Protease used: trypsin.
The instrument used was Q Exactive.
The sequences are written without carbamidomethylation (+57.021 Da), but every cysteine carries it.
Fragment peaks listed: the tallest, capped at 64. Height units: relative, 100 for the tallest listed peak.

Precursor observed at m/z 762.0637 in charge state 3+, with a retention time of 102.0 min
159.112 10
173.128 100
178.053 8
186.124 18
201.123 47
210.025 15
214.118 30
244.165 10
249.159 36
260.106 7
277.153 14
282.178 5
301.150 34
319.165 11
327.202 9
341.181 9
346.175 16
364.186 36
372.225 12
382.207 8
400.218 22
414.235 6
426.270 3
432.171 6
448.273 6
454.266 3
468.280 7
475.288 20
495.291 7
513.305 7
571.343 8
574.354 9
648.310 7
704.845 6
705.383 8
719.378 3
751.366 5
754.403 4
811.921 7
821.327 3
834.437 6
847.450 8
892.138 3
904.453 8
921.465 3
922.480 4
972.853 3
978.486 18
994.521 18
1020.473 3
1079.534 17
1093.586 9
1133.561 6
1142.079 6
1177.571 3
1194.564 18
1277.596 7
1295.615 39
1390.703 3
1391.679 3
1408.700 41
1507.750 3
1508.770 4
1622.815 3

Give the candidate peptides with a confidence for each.
1) SLYISVNVLTDTGSEMVKAEK - almost certain, 99%

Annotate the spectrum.
173.128 -> a2; 201.123 -> b2; 1408.700 -> y13; 1295.615 -> y12; 364.186 -> b3; 249.159 -> internal-LY-CO; 301.150 -> internal-SVN; 214.118 -> internal-VN; 400.218 -> internal-SVNV; 475.288 -> y4; 978.486 -> y9; 186.124 -> internal-VN-CO; 1194.564 -> y11; 1079.534 -> y10; 346.175 -> b3-H2O; 277.153 -> internal-LY; 327.202 -> internal-NVL; 574.354 -> y5; 705.383 -> y6; 904.453 -> y17²⁺; 648.310 -> y12²⁺; 1277.596 -> y12-H2O; 704.845 -> y13²⁺; 414.235 -> internal-ISVN; 834.437 -> y7; 921.465 -> y8; 1391.679 -> y13-NH3; 426.270 -> internal-VNVL; 1390.703 -> y13-H2O; 1507.750 -> y14

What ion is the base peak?
m/z 173.128 represents a2, namely the first 2 residues (SL), charge 1+, minus CO.

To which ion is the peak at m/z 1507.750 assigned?
m/z 1507.750 = y14; the last 14 residues (VLTDTGSEMVKAEK), charge 1+.

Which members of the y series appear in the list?
y4, y5, y6, y7, y8, y9, y10, y11, y12, y13, y14 and y17.